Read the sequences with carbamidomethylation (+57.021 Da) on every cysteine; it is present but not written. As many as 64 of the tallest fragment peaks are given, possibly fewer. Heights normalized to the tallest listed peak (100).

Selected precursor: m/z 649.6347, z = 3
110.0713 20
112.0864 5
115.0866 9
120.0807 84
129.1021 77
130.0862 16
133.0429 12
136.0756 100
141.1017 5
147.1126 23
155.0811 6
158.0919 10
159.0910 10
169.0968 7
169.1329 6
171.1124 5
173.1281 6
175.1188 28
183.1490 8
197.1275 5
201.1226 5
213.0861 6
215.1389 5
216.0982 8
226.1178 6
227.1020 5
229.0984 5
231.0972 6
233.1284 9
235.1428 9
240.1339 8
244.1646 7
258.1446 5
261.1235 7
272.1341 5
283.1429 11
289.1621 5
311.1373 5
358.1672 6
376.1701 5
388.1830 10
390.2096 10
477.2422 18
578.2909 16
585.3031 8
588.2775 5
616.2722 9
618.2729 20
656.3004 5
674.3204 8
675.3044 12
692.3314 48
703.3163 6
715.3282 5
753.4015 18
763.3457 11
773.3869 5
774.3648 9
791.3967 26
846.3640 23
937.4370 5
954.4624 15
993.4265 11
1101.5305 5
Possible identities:
* TEKGSDPMFYVNTSTGGR: 99%
Elemental formula: C82H127N23O30S; Calculated mass: 1945.8840 Da; Precursor error: -0.9 ppm; Explained intensity: 62%; Backbone bonds with an ion: 12 of 17
Peak labels:
110.0713 20 ?
112.0864 5 imm R-NH3
115.0866 9 ?
120.0807 84 imm F
129.1021 77 ?
130.0862 16 ?
133.0429 12 ?
136.0756 100 imm Y
141.1017 5 ?
147.1126 23 ?
155.0811 6 ?
158.0919 10 y1-NH3
159.0910 10 ?
169.0968 7 ?
169.1329 6 ?
171.1124 5 ?
173.1281 6 ?
175.1188 28 y1
183.1490 8 ?
197.1275 5 ?
201.1226 5 ?
213.0861 6 b2-H2O
215.1389 5 ?
216.0982 8 int(NT)
226.1178 6 ?
227.1020 5 ?
229.0984 5 int(PM)
231.0972 6 b2
233.1284 9 ?
235.1428 9 ?
240.1339 8 int(EK-H2O)
244.1646 7 ?
258.1446 5 int(EK)
261.1235 7 ?
272.1341 5 y3-NH3
283.1429 11 int(FY-CO)
289.1621 5 y3
311.1373 5 int(FY)
358.1672 6 b7^2
376.1701 5 int(PMF)
388.1830 10 int(KGSD)
390.2096 10 y4
477.2422 18 y5
578.2909 16 y6
585.3031 8 ?
588.2775 5 ?
616.2722 9 ?
618.2729 20 b6
656.3004 5 ?
674.3204 8 y7-H2O
675.3044 12 y7-NH3
692.3314 48 y7
703.3163 6 ?
715.3282 5 b7
753.4015 18 ?
763.3457 11 ?
773.3869 5 y8-H2O
774.3648 9 y8-NH3
791.3967 26 y8
846.3640 23 b8
937.4370 5 y9-NH3
954.4624 15 y9
993.4265 11 b9
1101.5305 5 y10

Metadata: Note that fragmentation was by HCD. Source: synthetic peptides.